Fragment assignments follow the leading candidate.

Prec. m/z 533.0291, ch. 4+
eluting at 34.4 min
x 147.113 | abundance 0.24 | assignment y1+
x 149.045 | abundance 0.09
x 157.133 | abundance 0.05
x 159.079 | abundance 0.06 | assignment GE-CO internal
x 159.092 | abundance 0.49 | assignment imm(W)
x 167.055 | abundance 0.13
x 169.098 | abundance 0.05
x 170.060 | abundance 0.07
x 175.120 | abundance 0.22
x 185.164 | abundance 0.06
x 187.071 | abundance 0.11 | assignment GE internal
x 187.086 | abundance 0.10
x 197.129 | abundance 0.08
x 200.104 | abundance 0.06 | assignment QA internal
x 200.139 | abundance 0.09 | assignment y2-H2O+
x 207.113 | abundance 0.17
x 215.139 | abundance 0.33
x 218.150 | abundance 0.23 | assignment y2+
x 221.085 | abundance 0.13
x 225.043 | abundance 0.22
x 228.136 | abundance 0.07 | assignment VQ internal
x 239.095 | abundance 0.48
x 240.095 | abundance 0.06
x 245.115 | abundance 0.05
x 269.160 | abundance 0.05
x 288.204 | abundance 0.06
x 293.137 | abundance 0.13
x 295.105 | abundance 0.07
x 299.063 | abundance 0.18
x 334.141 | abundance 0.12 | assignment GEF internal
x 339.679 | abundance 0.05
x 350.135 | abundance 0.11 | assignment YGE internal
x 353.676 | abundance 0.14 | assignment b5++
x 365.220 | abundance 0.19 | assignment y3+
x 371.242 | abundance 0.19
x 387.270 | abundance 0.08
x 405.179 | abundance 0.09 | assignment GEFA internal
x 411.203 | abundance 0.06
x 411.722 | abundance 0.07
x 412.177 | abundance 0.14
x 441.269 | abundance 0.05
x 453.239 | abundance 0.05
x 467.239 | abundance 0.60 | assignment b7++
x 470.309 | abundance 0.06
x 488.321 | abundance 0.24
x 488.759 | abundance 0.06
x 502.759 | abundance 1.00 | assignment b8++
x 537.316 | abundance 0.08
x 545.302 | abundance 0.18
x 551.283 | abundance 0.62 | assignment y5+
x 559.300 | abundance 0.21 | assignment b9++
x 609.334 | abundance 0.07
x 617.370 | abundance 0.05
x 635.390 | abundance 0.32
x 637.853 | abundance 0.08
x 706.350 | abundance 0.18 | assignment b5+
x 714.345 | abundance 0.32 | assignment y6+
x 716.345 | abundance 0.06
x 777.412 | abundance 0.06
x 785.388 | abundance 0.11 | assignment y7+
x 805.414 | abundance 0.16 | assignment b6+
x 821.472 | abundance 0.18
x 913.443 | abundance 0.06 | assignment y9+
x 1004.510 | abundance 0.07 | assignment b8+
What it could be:
* RPWEHVQALVGAAYGEFAK: 99%
PTMs: none
Monoisotopic mass: 2128.0854 Da
Precursor mass error: +0.9 ppm
Matched intensity: 52%
Protein match: Multidrug efflux system protein (NITMOv2_0025, A0A0K2G6J6)
Position in protein: 636-654
Organism: Nitrospira moscoviensis
Measured neutral mass: 2128.087 Da
Residues the ladder does not order: R1-H5, G11-A12, G15-E16

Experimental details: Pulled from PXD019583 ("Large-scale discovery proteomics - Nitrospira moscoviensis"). The sample was obtained from Nitrospira moscoviensis. Protease for the digest: trypsin. Note that the instrument was Q Exactive.